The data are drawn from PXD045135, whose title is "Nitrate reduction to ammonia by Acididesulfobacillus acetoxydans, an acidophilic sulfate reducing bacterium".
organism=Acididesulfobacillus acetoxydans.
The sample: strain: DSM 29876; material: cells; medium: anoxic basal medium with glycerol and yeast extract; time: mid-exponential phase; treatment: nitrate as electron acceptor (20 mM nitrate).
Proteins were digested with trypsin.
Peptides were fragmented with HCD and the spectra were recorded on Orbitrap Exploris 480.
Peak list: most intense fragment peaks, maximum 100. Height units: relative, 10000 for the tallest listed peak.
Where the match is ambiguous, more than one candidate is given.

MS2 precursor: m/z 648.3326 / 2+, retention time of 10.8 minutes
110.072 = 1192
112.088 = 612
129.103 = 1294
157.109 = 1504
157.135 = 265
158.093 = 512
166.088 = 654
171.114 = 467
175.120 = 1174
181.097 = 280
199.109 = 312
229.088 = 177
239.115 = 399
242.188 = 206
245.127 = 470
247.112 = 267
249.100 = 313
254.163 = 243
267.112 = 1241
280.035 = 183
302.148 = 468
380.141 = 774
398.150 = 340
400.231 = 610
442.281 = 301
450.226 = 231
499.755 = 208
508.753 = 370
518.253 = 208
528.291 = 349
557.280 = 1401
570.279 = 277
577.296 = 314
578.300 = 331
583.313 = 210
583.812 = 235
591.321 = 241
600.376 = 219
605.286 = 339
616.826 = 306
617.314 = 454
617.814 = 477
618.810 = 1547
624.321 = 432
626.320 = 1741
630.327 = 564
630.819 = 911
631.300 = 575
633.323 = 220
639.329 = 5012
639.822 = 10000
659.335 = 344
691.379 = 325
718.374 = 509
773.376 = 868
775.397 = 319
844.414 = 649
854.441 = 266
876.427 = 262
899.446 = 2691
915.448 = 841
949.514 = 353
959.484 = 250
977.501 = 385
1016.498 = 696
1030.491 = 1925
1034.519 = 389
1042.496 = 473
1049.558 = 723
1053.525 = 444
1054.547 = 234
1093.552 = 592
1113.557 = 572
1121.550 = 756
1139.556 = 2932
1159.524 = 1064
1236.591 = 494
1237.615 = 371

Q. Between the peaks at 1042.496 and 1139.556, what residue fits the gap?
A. The residue mass of proline (P) is 97.053, which matches the gap of 97.060.

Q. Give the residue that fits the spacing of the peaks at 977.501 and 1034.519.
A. The distance between the peaks is 57.018, which fits the residue mass of glycine (G), 57.021.

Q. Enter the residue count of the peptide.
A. The peptide has 12 residues.

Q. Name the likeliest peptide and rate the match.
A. RPGMYIGTTGSR (near certain)

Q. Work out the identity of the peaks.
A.
* 112.09 = R-NH3 immonium
* 157.11 = y1-H2O
* 158.09 = y1-NH3
* 171.11 = internal-IG
* 175.12 = y1
* 245.13 = y2-NH3
* 254.16 = b2
* 302.15 = y3-NH3
* 508.75 = b10-H2O++
* 570.28 = y11++
* 577.30 = a5
* 578.30 = y6
* 605.29 = b5
* 639.33 = p-H2O++
* 639.82 = p-NH3++
* 691.38 = y7
* 718.37 = b6
* 775.40 = b7
* 854.44 = y8
* 959.48 = b9-H2O
* 977.50 = b9
* 1016.50 = b10-H2O
* 1034.52 = b10
* 1042.50 = y10
* 1093.55 = a11
* 1121.55 = b11
* 1139.56 = y11

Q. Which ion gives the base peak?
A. The peak at m/z 639.822 is p-NH3++: the whole peptide after loss of ammonia.

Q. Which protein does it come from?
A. DNA gyrase subunit B (gyrB, A0A8S0WL58), residues 63 to 74.

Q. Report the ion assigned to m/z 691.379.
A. Ion y7 is the peak at m/z 691.379: the last 7 residues (IGTTGSR), charge 1+.